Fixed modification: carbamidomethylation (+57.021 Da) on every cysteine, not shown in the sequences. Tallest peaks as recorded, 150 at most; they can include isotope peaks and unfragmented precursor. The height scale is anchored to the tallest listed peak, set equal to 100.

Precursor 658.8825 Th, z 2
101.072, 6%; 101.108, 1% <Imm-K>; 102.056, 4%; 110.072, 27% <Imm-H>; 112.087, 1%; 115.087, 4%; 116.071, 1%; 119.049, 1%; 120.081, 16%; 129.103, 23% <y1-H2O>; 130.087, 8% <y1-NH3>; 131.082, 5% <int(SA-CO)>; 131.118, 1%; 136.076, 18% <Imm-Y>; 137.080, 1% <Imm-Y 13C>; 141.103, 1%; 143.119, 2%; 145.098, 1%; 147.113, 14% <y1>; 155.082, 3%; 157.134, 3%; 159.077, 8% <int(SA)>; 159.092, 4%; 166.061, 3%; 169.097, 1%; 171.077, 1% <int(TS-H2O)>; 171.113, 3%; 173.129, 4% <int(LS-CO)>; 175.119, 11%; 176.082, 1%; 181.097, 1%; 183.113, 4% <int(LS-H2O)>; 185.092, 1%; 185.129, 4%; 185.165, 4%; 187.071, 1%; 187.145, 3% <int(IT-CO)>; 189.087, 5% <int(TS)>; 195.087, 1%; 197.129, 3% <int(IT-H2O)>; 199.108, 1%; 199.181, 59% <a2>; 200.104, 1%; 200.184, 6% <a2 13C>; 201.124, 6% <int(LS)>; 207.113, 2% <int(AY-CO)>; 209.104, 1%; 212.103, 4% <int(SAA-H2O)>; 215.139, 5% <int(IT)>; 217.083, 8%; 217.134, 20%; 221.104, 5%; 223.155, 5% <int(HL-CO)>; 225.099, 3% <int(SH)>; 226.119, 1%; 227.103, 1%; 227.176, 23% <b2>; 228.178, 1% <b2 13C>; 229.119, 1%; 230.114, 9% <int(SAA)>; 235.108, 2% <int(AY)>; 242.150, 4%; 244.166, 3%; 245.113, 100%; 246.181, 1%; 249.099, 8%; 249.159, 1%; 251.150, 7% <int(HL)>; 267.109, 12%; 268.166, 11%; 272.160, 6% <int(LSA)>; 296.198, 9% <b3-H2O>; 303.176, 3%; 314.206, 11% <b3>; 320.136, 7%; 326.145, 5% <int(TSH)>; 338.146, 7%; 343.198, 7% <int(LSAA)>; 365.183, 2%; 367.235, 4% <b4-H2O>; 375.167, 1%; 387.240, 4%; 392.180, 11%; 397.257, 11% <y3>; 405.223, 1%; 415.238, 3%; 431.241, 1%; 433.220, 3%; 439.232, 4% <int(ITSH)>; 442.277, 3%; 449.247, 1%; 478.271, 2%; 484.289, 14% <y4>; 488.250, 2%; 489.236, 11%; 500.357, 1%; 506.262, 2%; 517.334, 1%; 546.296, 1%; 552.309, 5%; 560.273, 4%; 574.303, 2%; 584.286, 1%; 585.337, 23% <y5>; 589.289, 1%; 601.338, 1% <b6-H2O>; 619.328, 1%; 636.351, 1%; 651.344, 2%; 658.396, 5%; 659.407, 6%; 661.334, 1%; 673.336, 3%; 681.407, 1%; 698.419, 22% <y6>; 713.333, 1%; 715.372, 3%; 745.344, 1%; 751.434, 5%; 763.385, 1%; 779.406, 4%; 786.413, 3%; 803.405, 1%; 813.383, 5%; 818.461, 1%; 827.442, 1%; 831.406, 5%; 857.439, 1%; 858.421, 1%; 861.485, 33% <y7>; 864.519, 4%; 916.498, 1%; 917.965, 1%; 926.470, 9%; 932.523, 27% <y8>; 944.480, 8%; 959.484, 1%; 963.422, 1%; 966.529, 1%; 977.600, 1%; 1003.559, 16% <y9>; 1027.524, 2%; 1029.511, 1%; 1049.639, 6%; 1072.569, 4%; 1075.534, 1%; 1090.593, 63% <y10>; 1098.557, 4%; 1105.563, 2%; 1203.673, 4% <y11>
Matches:
1. LLSAAYITSHLK (99%)
Modifications: none
Calculated monoisotopic mass: 1315.7500 Da
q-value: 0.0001
Protein: Vascular endothelial zinc finger 1 (VEZF1, Q14119)
Position in protein: 295-306
Taxon: Homo sapiens
Precursor neutral mass: 1315.750 Da
Stretches of unproven order: H10-L11

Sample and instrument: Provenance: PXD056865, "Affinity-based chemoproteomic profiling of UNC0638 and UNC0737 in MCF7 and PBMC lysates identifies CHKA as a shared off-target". Sample: Homo sapiens. Recorded for this sample: strain: MCF7; material: whole cell lysate; extract: affinity pull-down on immobilised UNC0965 (biotinylated UNC0638). Cleavage enzyme: trypsin. Data were collected on Q Exactive. Fragment m/z values are singly charged equivalents where a charge could be assigned, and as recorded otherwise.